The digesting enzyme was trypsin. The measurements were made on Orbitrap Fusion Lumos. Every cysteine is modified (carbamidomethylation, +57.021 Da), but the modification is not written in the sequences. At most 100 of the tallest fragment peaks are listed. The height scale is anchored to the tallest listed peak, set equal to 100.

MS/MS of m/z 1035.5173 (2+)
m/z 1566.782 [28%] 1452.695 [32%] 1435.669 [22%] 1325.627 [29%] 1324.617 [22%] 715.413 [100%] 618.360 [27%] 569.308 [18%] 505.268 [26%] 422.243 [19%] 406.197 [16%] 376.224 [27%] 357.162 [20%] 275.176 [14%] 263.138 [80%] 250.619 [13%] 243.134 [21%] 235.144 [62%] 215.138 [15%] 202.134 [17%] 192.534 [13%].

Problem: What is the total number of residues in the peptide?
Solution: The peptide has 17 residues.

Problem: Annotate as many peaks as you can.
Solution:
275.176	y2
422.243	y3
715.413	y6
1324.617	y11
263.138	b2
376.224	b3
505.268	b4
618.360	b5
1452.695	b12
1435.669	b12-NH3
235.144	a2
215.138	int. IE-CO
243.134	int. IE
406.197	int. YIE
569.308	int. PPVFQ
1325.627	y11 M+1

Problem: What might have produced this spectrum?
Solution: {"VYIEIQDENNHPPVFQK": "firm, 99%"}

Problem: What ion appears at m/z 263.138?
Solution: The ion b2 gives the peak at m/z 263.138; it corresponds to the first 2 residues (VY), charge 1+.